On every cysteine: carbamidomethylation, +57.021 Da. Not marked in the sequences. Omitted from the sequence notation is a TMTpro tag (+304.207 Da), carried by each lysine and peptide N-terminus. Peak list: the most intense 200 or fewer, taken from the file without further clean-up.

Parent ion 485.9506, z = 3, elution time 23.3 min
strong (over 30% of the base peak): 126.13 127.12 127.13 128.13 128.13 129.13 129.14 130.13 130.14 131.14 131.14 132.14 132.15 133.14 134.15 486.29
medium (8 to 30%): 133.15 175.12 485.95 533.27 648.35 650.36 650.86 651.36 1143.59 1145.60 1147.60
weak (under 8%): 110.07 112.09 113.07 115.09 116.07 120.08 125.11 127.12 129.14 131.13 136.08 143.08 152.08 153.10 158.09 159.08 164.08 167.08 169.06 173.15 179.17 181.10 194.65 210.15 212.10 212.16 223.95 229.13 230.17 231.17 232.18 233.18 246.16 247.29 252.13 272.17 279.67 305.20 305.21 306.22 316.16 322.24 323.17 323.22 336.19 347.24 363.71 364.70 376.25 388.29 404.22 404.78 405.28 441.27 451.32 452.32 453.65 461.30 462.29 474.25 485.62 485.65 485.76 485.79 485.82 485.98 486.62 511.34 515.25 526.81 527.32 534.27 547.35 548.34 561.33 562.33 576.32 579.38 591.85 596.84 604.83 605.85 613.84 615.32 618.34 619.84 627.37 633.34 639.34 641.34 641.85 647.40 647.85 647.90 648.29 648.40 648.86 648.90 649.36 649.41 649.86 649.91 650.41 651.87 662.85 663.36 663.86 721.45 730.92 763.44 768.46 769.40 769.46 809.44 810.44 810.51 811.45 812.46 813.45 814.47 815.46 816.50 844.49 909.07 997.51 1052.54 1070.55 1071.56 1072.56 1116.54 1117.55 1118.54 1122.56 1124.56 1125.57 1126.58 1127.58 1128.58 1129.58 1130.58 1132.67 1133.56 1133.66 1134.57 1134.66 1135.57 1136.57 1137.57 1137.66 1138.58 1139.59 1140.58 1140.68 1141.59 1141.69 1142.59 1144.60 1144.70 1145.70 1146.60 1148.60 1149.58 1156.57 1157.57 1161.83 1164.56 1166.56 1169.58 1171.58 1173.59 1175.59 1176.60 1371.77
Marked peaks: 112.09 (imm(R-NH3)), 126.13 (reporter ion), 127.12 (reporter ion), 127.12 (reporter ion), 127.13 (reporter ion), 128.13 (reporter ion), 128.13 (reporter ion), 129.13 (reporter ion), 129.14 (reporter ion), 129.14 (reporter ion), 130.13 (reporter ion), 130.14 (reporter ion), 131.13 (reporter ion), 131.14 (reporter ion), 131.14 (reporter ion), 132.14 (reporter ion), 132.15 (reporter ion), 133.14 (reporter ion), 133.15 (reporter ion), 134.15 (reporter ion), 158.09 (y1-NH3), 175.12 (y1), 229.13 (y2-NH3), 246.16 (y2), 305.21 (intact tag), 306.22 (intact tag isotope), 316.16 (y3-NH3), 376.25 (b1), 404.22 (y4), 404.78 (b2 2+), 405.28 (b2 2+ isotope), 462.29 (b3 2+), 485.95 (precursor 3+), 515.25 (y5-H2O), 526.81 (b4 2+), 527.32 (b4 2+ isotope), 533.27 (y5), 534.27 (y5 isotope), 562.33 (b5 2+), 596.84 (b6-H2O 2+), 605.85 (b6 2+), 648.29 (y6)
Interpretation: AKDEASAR - 0.99
Modified residues: only the fixed ones | Formula: C49[13C]14H108N14[15N]4O20 | Calculated monoisotopic mass: 1454.8338 Da | Intensity explained: 66% | Bonds covered: 7 of 7 | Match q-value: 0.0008 | Source protein: Alpha-1-syntrophin (SNTA1, Q13424) | Location: 251-258 | Order not shown by the fragments: none

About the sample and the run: The origin of the sample is Homo sapiens. The sample was digested using trypsin. Instrument: Orbitrap Exploris 480 (fragmentation by HCD).